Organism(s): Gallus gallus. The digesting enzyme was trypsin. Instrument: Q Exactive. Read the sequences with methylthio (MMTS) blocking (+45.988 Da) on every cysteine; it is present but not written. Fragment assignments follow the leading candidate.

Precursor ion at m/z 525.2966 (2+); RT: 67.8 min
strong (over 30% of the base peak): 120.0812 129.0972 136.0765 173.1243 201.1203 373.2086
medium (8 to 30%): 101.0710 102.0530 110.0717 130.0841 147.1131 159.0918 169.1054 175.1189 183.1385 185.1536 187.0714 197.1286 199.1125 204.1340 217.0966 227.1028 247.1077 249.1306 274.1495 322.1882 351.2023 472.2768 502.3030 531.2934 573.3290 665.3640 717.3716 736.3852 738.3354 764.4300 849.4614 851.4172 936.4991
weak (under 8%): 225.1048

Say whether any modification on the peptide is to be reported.
Modifications to report: none.

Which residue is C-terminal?
That is lysine (K).

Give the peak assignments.
ion	m/z
y1-NH3	130.0841
imm. Y	136.0765
y1	147.1131
b2	201.1203
y3	373.2086
y4	472.2768
y5	573.3290
y6	736.3852
y7	849.4614
y8	936.4991

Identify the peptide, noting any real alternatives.
ISIYTVPEK (near certain)

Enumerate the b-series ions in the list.
b2.

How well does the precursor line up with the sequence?
The calculated m/z is 525.2975, so the error is -1.7 ppm.

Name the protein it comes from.
Aminopeptidase (ERAP1, A0A1L1RVF4), residues 252 to 260; the same sequence is also encoded elsewhere (other genes: 1).